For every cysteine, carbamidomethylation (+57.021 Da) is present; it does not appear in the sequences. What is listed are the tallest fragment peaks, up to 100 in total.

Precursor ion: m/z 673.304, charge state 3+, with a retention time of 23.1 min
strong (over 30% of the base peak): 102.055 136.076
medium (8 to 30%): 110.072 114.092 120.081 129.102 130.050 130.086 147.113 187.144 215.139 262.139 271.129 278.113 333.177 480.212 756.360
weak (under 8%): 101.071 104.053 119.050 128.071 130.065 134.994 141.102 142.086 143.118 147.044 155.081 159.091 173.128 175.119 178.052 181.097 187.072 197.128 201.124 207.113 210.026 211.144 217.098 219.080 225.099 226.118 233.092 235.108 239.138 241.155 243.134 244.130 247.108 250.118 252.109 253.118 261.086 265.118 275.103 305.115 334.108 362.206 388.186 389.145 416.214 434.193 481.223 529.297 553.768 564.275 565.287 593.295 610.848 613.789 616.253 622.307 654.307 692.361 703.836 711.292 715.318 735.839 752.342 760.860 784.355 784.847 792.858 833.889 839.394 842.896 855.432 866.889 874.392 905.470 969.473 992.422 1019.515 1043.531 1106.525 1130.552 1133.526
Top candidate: [Formyl]-LEYNYNSHNVYIM[Oxidation]ADK
Reliability: fairly confident
Modifications: formylation on the N-terminus and oxidation on M13
Calculated mass: 2016.8887 Da
Explained intensity: 68%
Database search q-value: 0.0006
From protein: Green fluorescent protein (GFP, P42212)
Residues: 141-156
Taxon: Aequorea victoria
Precursor neutral mass: 2016.890 Da
Order taken from the database: N6-S7
Matched peaks: [(147.113, "y1 +K"), (262.139, "y2 +D"), (333.177, "y3 +A"), (480.212, "y4 +M[Oxidation]"), (593.295, "y5 +I"), (756.360, "y6 +Y"), (855.432, "y7 +V"), (969.473, "y8 +N"), (1106.525, "y9 +H"), (553.768, "y9++"), (654.307, "y11++ +NS"), (735.839, "y12++ +Y"), (792.858, "y13++ +N"), (874.392, "y14++ +Y"), (142.086, "b1 +[Formyl]-L"), (271.129, "b2 +E"), (434.193, "b3 +Y"), (711.292, "b5 +NY"), (129.102, "y1-H2O"), (130.086, "y1-NH3"), (244.130, "y2-H2O"), (416.214, "y4-CH4SO"), (529.297, "y5-CH4SO"), (692.361, "y6-CH4SO"), (905.470, "y8-CH4SO"), (622.307, "y11-CH4SO++"), (703.836, "y12-CH4SO++"), (760.860, "y13-CH4SO++"), (253.118, "b2-H2O"), (114.092, "a1"), (243.134, "a2"), (187.072, "internal AD"), (219.080, "internal M[Oxidation]A"), (225.099, "internal SH"), (250.118, "internal YN-CO"), (252.109, "internal HN"), (278.113, "internal YN"), (334.108, "internal M[Oxidation]AD"), (102.055, "imm(E)"), (104.053, "imm(M)"), (110.072, "imm(H)"), (136.076, "imm(Y)")]

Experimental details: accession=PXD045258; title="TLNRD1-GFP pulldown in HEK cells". This one is from Homo sapiens. Affinity purification of GFP-tagged TLNRD1 versus GFP alone from transiently transfected HEK293T cells to identify TLNRD1 binding partners. Three biological replicates per bait were analysed by LC-MS/MS. Conditions of this sample: strain: HEK293T; material: cell lysate; genotype: transient expression of GFP; treatment: GFP bait (control); medium: DMEM with 10% fetal bovine serum; extract: GFP-Trap pulldown. enzyme=trypsin. Spectra from Orbitrap Fusion Lumos, fragmentation method HCD.